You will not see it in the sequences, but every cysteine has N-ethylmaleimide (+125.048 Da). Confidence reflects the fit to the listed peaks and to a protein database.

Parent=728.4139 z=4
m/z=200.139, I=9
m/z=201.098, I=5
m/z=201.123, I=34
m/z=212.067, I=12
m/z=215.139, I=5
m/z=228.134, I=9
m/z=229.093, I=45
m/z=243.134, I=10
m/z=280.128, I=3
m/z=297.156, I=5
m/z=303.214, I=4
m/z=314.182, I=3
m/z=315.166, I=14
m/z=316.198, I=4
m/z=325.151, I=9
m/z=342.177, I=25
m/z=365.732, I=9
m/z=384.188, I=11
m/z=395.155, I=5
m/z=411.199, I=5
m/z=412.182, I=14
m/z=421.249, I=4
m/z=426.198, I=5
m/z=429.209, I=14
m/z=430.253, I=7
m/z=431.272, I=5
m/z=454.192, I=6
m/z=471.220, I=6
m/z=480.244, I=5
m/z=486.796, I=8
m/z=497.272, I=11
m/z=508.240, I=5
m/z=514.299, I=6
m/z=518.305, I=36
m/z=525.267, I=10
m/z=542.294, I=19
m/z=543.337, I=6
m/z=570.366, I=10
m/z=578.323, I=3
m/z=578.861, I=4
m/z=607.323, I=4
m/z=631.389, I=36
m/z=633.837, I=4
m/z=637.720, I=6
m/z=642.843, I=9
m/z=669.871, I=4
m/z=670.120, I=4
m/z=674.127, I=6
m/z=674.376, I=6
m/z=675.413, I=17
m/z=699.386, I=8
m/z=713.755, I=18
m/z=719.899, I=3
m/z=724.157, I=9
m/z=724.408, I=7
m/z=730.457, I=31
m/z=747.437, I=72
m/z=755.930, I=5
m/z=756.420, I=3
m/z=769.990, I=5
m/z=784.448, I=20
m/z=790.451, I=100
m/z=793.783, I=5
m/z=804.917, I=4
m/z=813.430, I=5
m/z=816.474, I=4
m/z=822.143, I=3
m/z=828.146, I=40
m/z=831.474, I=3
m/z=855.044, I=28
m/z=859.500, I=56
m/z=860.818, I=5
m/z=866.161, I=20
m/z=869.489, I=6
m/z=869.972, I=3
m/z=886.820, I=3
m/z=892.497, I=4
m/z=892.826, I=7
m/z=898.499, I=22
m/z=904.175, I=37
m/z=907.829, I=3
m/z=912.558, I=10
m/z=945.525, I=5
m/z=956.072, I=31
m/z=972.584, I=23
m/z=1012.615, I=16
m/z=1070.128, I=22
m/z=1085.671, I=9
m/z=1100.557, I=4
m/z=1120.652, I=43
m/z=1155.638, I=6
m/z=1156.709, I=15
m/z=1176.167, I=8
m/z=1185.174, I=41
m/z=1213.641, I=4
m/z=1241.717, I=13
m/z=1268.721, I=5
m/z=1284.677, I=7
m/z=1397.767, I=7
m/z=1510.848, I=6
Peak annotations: y2+ +KR = 303.214, y3+ +Q = 431.272, y4+ +S = 518.305, y5+ +L = 631.389, y5++ = 316.198, y6+ +V = 730.457, y6++ = 365.732, y7+ +E = 859.500, y7++ = 430.253, y8+ +I = 972.584, y8++ = 486.796, y9+ +L = 1085.671, y9++ = 543.337, y10+ +A = 1156.709, y10++ = 578.861, y13++ +RLI = 769.990, y15++ +GL = 855.044, y15+++ = 570.366, y16++ +D = 912.558, y17++ +S = 956.072, y17+++ = 637.720, y18++ +L = 1012.615, y18+++ = 675.413, y19++ +D = 1070.128, y19+++ = 713.755, y20++ +T = 1120.652, y20+++ = 747.437, y21++ +E = 1185.174, y21+++ = 790.451, y22++ +L = 1241.717, y22+++ = 828.146, y23+++ +N = 866.161, y24+++ +N = 904.175, b2+ +SI = 201.123, b3+ +N = 315.166, b4+ +N = 429.209, b5+ +L = 542.294, y7-H2O++ = 421.249, y21-H2O++ = 1176.167, b3-H2O+ = 297.156, b4-H2O+ = 411.199, b4-NH3+ = 412.182, b5-NH3+ = 525.267, a5+ = 514.299, precursor-NH3++++ = 724.157, internal IN-CO = 200.139, internal NN-CO = 201.098, internal LE-CO = 215.139, internal IN = 228.134, internal NN = 229.093, internal LE = 243.134, internal INN = 342.177, internal NNLE = 471.220, precursor-NH3++++ iso1 = 724.408
Best match: SINNLETDLSDGLRLIALIEVLSQKR (firm, 99%)
Chemical formula: C126H220N36O42
Theoretical neutral mass: 2909.6186 Da
Cleavages seen: 20 of 25
Source protein: Filamin-A (cher, Q9VEN1)
Residues: 35-60
Species: Drosophila melanogaster
Precursor neutral mass: 2909.626 Da

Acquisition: organism=Drosophila melanogaster. Experimental condition: strain: S2R+; material: cells; genotype: control knockdown (lacZ dsRNA). The proteins were cleaved with trypsin. MS2 spectra: HCD, acquired on Q Exactive Plus.